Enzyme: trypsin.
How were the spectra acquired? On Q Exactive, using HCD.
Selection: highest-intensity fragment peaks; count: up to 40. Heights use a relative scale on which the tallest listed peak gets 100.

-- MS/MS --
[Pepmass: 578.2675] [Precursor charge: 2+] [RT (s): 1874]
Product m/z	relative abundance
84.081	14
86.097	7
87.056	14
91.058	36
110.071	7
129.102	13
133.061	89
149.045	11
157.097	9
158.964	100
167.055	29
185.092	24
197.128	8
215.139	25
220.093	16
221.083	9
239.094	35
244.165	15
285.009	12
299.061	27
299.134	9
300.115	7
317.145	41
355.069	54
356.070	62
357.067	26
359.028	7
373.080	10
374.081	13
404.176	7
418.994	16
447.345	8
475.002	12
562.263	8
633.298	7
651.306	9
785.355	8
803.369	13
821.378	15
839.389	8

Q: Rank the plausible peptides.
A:
1. ELAEHATSPSN, 0.99

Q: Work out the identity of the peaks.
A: [(133.061, "y1 +N"), (220.093, "y2 +S"), (317.145, "y3 +P"), (404.176, "y4 +S"), (651.306, "b6"), (839.389, "b8 +TS"), (299.134, "y3-H2O"), (300.115, "y3-NH3"), (562.263, "b5-H2O"), (633.298, "b6-H2O"), (821.378, "b8-H2O"), (215.139, "a2"), (86.097, "immonium L/I"), (87.056, "immonium N"), (110.071, "immonium H")]